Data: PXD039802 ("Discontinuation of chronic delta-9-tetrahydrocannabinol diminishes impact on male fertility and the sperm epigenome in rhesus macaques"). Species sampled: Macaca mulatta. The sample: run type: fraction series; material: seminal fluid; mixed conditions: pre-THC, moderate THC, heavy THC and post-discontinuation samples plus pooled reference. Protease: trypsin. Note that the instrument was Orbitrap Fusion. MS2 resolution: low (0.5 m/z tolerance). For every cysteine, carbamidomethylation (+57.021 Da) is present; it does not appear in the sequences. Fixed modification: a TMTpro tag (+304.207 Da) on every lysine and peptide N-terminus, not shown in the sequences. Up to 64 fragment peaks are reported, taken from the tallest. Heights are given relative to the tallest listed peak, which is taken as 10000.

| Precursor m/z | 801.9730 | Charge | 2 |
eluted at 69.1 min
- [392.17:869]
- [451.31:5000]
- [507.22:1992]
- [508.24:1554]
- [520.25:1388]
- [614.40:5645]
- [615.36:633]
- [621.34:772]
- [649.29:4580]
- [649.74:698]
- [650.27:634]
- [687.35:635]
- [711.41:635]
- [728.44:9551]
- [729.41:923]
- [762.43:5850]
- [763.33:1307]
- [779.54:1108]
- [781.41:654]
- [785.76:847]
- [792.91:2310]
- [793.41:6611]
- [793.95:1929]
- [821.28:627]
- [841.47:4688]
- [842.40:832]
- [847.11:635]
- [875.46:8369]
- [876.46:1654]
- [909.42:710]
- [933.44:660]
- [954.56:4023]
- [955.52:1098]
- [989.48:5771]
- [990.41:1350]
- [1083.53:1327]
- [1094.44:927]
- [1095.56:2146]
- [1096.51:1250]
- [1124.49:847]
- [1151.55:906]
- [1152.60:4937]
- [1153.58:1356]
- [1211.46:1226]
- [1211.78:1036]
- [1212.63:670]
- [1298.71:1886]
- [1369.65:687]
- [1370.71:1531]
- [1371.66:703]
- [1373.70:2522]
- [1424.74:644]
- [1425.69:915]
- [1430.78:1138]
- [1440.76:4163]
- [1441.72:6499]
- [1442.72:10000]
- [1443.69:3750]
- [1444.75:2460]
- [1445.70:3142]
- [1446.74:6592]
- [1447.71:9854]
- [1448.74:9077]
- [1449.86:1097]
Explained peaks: 392.17 [b1], 451.31 [y1], 520.25 [b2], 614.40 [y2], 615.36 [y2 isotope], 621.34 [a3], 649.29 [b3], 711.41 [y3-NH3], 728.44 [y3], 729.41 [y3 isotope], 762.43 [b4], 763.33 [b4 isotope], 793.41 [precursor-H2O²⁺], 841.47 [y4], 842.40 [y4 isotope], 875.46 [b5], 876.46 [b5 isotope], 954.56 [y5], 955.52 [y5 isotope], 989.48 [b6], 990.41 [b6 isotope], 1083.53 [y6], 1152.60 [b7], 1153.58 [b7 isotope], 1211.78 [y7], 1212.63 [y7 isotope]
Ranking:
  SQELLNYK (very high, 99%)
Elemental formula: C60[13C]14H121N13[15N]4O21 | Theoretical neutral mass: 1601.9274 Da | Precursor mass error: +2.5 ppm | Bonds covered: 7 of 7 | Specificity: one end was not made by the enzyme | Residues the ladder does not order: none